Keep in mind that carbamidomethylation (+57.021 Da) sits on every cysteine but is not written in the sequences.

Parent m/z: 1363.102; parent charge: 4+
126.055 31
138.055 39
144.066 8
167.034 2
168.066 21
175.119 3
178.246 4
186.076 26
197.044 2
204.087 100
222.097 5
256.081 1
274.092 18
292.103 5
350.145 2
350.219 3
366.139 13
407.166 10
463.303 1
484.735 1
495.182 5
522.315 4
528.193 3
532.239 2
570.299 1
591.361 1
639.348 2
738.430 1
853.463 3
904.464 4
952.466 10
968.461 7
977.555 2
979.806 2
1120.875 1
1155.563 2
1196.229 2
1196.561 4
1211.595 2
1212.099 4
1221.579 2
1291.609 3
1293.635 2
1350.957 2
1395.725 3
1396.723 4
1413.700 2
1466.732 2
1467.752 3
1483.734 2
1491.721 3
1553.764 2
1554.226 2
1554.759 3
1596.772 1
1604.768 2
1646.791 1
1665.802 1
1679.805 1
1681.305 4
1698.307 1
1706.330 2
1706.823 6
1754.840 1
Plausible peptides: {"INGTQICPNDLVAFHDFSSDLENVPHLR carrying about 2239 Da of N-glycan of unsettled composition, taking the precursor as the M+2 isotope peak": "90%"}
Observed mass: 5448.379 Da
Fragment matches: 138.055 HexNAc fragment, 144.066 HexNAc fragment, 168.066 HexNAc-2H2O, 175.119 y1, 186.076 HexNAc-H2O, 204.087 HexNAc, 366.139 HexHexNAc, 522.315 y4, 528.193 Hex2HexNAc, 977.555 y8, 1211.595 y21++, 1212.099 y21++ iso1, 1291.609 y22++, 1604.768 Y0++, 1665.802 y14, 1706.330 Y1++, 1706.823 Y1++ iso1

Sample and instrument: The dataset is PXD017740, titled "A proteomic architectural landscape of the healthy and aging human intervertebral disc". Organism(s): Homo sapiens. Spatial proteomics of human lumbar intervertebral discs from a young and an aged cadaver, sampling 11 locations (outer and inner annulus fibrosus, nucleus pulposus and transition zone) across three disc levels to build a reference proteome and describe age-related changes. Sample details: material: intervertebral disc; extract: 4M guanidine hydrochloride extract, tryptic peptides; fraction: high pH reversed-phase fraction 2. Protein digestion was performed with trypsin. Which instrument and fragmentation? Orbitrap Fusion Lumos and HCD.